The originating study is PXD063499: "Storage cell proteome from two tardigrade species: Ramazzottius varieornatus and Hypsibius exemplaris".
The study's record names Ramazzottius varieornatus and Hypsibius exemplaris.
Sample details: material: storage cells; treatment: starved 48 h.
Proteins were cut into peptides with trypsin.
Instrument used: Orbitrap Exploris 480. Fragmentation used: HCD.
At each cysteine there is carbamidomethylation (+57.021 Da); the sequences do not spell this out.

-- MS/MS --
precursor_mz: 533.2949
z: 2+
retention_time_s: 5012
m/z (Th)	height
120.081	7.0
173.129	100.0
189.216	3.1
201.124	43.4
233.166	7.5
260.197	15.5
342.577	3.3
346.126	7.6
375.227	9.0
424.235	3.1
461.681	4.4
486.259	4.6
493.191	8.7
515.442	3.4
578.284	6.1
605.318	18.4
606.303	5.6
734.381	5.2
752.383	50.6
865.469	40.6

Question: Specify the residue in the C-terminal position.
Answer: K, that is, lysine.

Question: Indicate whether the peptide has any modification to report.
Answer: None.

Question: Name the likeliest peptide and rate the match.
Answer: SLIFTEDLK
How sure: 0.99

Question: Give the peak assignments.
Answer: imm F 120.081, a2 173.129, b2 201.124, y2 260.197, int. TED 346.126, y3 375.227, y7-H2O++ 424.235, y4-H2O 486.259, int. FTED 493.191, y5 605.318, y6-H2O 734.381, y6 752.383, y7 865.469

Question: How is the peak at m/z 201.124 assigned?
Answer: Ion: b2. m/z: 201.124. Corresponds to the first 2 residues (SL), charge 1+.

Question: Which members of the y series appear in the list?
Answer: y2, y3, y5, y6 and y7.

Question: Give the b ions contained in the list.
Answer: b2.